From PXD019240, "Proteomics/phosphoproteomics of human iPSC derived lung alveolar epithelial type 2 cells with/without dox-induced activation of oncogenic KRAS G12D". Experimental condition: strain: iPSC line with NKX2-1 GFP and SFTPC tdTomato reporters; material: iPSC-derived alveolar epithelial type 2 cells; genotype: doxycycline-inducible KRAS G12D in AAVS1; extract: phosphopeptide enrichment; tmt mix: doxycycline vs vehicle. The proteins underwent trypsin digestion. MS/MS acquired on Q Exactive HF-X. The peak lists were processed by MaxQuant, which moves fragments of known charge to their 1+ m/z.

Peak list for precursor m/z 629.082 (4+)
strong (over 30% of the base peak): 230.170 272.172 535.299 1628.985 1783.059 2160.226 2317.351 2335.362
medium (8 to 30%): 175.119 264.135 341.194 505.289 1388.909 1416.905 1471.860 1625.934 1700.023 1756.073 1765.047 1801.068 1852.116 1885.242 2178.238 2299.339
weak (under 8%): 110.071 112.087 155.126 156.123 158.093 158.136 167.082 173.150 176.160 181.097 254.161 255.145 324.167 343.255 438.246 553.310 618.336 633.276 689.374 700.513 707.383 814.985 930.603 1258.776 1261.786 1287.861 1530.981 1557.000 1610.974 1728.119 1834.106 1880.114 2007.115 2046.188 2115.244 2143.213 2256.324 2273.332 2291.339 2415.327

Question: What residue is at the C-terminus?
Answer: Arginine (R)

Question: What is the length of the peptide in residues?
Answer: Residues: 15.

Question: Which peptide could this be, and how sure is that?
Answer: [TMT6plex]-LK[TMT6plex]TEK[TMT6plex]EPDAT[Phospho]PPS[Phospho]PR, 0.99

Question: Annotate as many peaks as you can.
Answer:
m/z 1783.059: b10-H3PO4
m/z 1628.985: b8
m/z 272.172: y2
m/z 535.299: y5-H3PO4
m/z 230.170: cleaved tag
m/z 1416.905: b6
m/z 175.119: y1
m/z 1700.023: b9
m/z 341.194: y3-H3PO4
m/z 1388.909: a6
m/z 438.246: y4-H3PO4
m/z 930.603: b4
m/z 1880.114: b11-H3PO4
m/z 255.145: y2-NH3
m/z 633.276: y5
m/z 1287.861: b5
m/z 1610.974: b8-H2O
m/z 700.513: b2
m/z 343.255: b1
m/z 112.087: imm(R-NH3)
m/z 254.161: y2-H2O
m/z 158.093: y1-NH3

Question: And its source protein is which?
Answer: DNA excision repair protein ERCC-5 (ERCC5, P28715), residues 329 to 343.

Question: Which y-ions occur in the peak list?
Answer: y1, y2 and y5.

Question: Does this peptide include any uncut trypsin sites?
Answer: The missed-cleavage count is 2, with no cut after K2 and K5.